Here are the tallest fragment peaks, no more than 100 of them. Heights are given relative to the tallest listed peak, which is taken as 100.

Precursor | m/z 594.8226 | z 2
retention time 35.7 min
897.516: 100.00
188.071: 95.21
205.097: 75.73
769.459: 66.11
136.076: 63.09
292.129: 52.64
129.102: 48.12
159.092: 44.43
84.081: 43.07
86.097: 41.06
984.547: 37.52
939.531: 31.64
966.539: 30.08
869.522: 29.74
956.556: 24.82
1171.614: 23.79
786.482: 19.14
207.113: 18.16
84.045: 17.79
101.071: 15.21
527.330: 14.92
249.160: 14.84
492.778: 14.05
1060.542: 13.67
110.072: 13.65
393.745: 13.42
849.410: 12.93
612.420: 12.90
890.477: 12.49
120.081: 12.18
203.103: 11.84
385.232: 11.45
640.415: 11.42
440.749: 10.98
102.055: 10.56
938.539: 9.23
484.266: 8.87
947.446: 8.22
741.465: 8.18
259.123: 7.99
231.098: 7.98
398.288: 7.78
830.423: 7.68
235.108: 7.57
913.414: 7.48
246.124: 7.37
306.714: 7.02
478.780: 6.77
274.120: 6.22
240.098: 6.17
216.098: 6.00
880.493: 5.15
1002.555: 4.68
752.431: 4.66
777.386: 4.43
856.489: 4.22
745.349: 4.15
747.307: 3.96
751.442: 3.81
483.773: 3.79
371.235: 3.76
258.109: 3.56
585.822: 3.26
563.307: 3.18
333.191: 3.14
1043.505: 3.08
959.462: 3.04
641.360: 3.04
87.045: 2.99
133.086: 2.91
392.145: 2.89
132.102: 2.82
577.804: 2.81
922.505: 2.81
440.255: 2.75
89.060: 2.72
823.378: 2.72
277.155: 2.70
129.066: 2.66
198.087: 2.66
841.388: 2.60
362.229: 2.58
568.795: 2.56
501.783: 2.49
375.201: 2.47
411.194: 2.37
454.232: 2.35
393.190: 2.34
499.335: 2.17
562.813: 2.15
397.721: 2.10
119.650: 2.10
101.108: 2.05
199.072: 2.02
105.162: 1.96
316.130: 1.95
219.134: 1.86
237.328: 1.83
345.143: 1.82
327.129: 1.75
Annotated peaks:
205.097,y1
292.129,y2
1060.542,y8
398.288,b3
527.330,b4
640.415,b5
769.459,b6
385.232,b6 2+
897.516,b7
984.547,b8
492.778,b8 2+
274.120,y2-H2O
751.442,b6-H2O
752.431,b6-NH3
880.493,b7-NH3
440.255,b7-H2O 2+
440.749,b7-NH3 2+
966.539,b8-H2O
483.773,b8-H2O 2+
484.266,b8-NH3 2+
101.108,a1
499.335,a4
612.420,a5
741.465,a6
869.522,a7
956.556,a8
585.822,prec-H2O 2+
198.087,internal-QS-H2O
216.098,internal-QS
240.098,internal-EQ-H2O
258.109,internal-EQ
327.129,internal-EQS-H2O
345.143,internal-EQS
84.045,imm. E-H2O
84.081,imm. K-NH3
86.097,imm. L/I
101.071,imm. Q
102.055,imm. E
159.092,imm. W
Best match: KLREIEQSW
Confidence: confident, 99%
Molecular formula: C53H85N15O16; Theoretical neutral mass: 1187.6299 Da; Matched intensity: 57%; Backbone bonds with an ion: 7 of 8; Protein: Alpha-protein kinase 3 (ALPK3, Q96L96); Position in protein: 192-200; Species: Homo sapiens; Residues the ladder does not order: L2-R3

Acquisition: The sample comes from Homo sapiens. The sample: material: ovarian tumor tissue; clinical group: high-grade serous ovarian carcinoma; extract: MHC class I immunoprecipitated peptides (W6/32). Data were acquired on peptides that had not been treated with a protease. The peptides were measured on Q Exactive HF.